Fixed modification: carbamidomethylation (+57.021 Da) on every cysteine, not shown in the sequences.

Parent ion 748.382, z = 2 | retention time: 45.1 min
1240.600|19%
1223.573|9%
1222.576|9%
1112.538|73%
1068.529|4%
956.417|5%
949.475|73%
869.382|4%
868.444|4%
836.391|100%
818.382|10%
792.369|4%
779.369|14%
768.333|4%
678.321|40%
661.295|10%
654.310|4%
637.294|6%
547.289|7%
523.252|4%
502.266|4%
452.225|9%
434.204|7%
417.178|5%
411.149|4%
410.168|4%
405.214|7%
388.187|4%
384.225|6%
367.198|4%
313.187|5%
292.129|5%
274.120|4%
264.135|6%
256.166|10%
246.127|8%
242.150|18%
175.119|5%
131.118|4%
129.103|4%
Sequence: AAIQYIGTPENYR
Confidence: 99%
Other candidates: nothing close
Mods: none; Molecular formula: C67H102N18O21; Theoretical neutral mass: 1494.7467 Da; Matched intensity: 84%; Bonds covered: 8 of 12; Measured neutral mass: 1494.749 Da
Ions assigned: 175.119 is y1, 452.225 is y3, 678.321 is y5, 779.369 is y6, 836.391 is y7, 949.475 is y8, 1112.538 is y9, 1240.600 is y10, 256.166 is b3, 384.225 is b4, 547.289 is b5, 661.295 is y5-NH3, 818.382 is y7-H2O, 1222.576 is y10-H2O, 1223.573 is y10-NH3, 367.198 is b4-NH3, 242.150 is internal IQ, 264.135 is internal QY-CO, 292.129 is internal QY, 313.187 is internal AIQ, 405.214 is internal IQY
Likely also present: QPSDPTTGQIDM(ox)STMNFNDK, 3+, precursor 748.33. Ions: 523.252 is y4, 637.294 is y5, 768.333 is y6, 869.382 is y7, 956.417 is y8

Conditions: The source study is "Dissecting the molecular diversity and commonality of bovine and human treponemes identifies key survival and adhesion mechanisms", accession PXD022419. Experimental condition: organism: Treponema phagedenis; material: cell pellet. Proteins were digested with trypsin. MS/MS acquired on Q Exactive.